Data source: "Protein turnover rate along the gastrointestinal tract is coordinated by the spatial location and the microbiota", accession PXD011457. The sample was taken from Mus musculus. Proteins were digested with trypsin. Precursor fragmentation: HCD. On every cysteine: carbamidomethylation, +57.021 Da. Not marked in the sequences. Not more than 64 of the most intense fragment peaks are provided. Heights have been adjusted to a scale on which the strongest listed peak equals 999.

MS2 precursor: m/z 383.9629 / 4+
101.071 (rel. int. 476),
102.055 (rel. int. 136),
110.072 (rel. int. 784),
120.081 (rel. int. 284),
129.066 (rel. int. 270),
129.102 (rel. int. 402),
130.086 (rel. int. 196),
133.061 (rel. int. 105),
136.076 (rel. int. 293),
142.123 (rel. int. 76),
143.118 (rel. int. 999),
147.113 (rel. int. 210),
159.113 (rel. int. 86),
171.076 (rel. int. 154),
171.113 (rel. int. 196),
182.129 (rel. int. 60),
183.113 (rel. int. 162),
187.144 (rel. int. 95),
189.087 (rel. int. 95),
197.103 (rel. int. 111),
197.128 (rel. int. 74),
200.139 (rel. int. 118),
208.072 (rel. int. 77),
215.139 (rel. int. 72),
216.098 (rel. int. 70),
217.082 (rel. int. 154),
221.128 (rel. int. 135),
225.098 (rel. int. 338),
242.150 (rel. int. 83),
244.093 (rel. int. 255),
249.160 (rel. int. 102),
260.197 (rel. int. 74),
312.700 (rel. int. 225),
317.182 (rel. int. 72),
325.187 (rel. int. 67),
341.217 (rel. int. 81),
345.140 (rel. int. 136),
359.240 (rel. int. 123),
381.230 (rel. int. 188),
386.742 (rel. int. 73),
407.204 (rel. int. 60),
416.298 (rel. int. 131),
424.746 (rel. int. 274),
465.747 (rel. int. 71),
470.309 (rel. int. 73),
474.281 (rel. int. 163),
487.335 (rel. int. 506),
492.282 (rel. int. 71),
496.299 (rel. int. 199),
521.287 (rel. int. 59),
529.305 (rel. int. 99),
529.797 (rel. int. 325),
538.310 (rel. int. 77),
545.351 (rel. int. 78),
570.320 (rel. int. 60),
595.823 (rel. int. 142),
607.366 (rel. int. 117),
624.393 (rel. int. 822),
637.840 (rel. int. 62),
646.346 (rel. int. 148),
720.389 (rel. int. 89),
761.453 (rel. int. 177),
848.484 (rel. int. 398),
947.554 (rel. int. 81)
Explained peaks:
147.113  y1 +K
260.197  y2 +L
416.298  y3 +R
487.335  y4 +A
624.393  y5 +H
312.700  y5 2+
761.453  y6 +H
381.230  y6 2+
848.484  y7 +S
424.746  y7 2+
947.554  y8 +V
474.281  y8 2+
538.310  y9 2+ +Q
595.823  y10 2+ +D
646.346  y11 2+ +T
129.066  b2 +AG
242.150  b3 +L
129.102  y1-H2O
130.086  y1-NH3
200.139  y3-NH3 2+
470.309  y4-NH3
607.366  y5-NH3
529.305  y9-H2O 2+
529.797  y9-NH3 2+
325.187  b4-H2O
101.071  a2
143.118  int GL-CO
171.113  int GL
187.144  int LT-CO
189.087  int TD-CO
197.103  int SH-CO
197.128  int LT-H2O
215.139  int LT
216.098  int DQ-CO
217.082  int TD
225.098  int SH
244.093  int DQ
345.140  int TDQ
110.072  imm(H)
Candidate: AGLTDQVSHHARLK (confidence 99%)
Mods: none | Chemical formula: C65H109N23O20 | Mass error: +0.4 ppm | Explained intensity: 77% | Backbone bonds with an ion: 12 of 13 | From protein: Atlastin-2 (Atl2, Q6PA06) | Protein positions: 568-581 | Measured neutral mass: 1531.822 Da | Order not fixed by the main ion series: A1-G2